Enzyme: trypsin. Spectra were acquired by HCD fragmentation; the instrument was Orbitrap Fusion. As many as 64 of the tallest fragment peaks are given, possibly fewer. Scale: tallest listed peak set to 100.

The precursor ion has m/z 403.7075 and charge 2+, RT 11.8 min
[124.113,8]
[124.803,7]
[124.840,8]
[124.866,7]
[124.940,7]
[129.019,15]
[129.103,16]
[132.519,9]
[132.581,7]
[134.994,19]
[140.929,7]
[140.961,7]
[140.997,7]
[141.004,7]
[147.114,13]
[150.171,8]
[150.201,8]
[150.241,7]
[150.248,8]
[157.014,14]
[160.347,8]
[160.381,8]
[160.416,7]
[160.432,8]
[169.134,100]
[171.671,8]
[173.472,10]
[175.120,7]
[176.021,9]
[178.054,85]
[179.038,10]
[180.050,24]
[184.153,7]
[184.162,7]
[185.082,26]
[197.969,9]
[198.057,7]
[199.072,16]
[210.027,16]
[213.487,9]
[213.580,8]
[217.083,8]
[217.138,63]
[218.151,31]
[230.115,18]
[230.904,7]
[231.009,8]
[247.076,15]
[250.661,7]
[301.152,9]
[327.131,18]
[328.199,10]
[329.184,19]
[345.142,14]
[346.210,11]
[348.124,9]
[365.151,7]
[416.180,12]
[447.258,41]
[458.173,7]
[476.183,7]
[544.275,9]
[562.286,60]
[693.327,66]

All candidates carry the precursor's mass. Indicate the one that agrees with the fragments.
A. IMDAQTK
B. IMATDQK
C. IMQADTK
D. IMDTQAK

Answer: D

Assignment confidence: confident
Peak identities: y1-H2O (129.10), y1 (147.11), a2 (217.14), y2 (218.15), internal TQA (301.15), internal DTQ-H2O (327.13), y3-H2O (328.20), y3-NH3 (329.18), internal DTQ (345.14), y3 (346.21), internal MDT (348.12), internal DTQA (416.18), y4 (447.26), internal MDTQ (476.18), y5-H2O (544.28), y5 (562.29), y6 (693.33)